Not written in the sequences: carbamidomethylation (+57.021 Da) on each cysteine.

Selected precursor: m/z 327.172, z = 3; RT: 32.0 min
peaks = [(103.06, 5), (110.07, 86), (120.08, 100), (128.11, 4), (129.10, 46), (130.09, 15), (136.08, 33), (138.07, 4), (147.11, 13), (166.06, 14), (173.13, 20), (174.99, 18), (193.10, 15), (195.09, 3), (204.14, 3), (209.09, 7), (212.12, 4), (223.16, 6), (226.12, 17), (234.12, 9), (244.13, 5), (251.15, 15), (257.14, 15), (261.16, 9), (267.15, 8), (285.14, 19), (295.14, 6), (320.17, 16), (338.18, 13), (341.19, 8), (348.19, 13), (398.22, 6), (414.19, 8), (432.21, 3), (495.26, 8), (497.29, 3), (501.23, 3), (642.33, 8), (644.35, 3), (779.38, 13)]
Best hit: SIHFFSNK 0.99
Chemical formula: C46H66N12O12; Order not shown by the fragments: S1-I2
Peak labels: immonium H = 110.07, immonium F = 120.08, y1-H2O = 129.10, y1-NH3 = 130.09, y1 = 147.11, a2 = 173.13, int(IH-CO) = 223.16, b4-H2O 2+ = 234.12, y2-NH3 = 244.13, int(IH) = 251.15, int(HF-CO) = 257.14, y2 = 261.16, int(FF-CO) = 267.15, int(HF) = 285.14, int(FF) = 295.14, b3-H2O = 320.17, b3 = 338.18, y3 = 348.19, int(IHF) = 398.22, int(HFF) = 432.21, y4 = 495.26, y5 = 642.33, y6 = 779.38

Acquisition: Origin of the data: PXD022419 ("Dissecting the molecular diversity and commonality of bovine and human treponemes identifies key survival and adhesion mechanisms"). The sample: material: cell pellet. Digested with trypsin. Which instrument? Q Exactive.